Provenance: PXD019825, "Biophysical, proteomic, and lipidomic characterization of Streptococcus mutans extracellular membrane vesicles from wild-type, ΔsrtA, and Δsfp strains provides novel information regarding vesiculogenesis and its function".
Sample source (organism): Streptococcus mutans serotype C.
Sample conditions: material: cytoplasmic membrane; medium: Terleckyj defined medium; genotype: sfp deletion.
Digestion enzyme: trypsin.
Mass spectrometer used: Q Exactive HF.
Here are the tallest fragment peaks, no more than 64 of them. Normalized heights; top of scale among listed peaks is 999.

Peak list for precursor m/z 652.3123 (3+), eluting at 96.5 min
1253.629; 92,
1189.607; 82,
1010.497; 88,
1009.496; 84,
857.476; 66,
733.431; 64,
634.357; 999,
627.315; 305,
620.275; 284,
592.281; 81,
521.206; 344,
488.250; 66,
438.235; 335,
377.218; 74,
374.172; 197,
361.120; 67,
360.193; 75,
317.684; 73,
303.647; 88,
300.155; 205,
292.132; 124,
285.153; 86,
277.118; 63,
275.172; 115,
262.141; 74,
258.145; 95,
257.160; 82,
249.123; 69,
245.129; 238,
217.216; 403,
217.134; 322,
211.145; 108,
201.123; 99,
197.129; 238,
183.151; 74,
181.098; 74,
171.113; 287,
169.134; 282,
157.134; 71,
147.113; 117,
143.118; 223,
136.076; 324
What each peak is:
147.11 → y1
275.17 → y2
438.24 → y3
634.36 → y5
317.68 → y5^2
733.43 → y6
1009.50 → y8
1253.63 → y10
627.32 → y10^2
361.12 → b4
257.16 → y2-H2O
258.15 → y2-NH3
300.16 → internal-GIE
360.19 → internal-PVY
374.17 → internal-PFE
488.25 → internal-PVYQ
521.21 → internal-PFEM[+15.9949]
620.28 → internal-PFEM[+15.9949]V
136.08 → imm Y
1010.50 → y8 13C
Hits:
- GDMGIEVPFEM[+15.9949]VPVYQK 99%
Modified residues: oxidation on M11
Molecular formula: C88H135N19O27S2
Monoisotopic mass: 1953.9216 Da
Bond coverage: 8 of 16
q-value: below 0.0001
From protein: Pyruvate kinase (pyk, A0AAX1K3G1)
Protein positions: 273-289
Organism: Streptococcus mutans
Observed mass: 1953.915 Da
Order taken from the database: G1-G4, I5-V7, P8-F9, E10-M11, P13-V14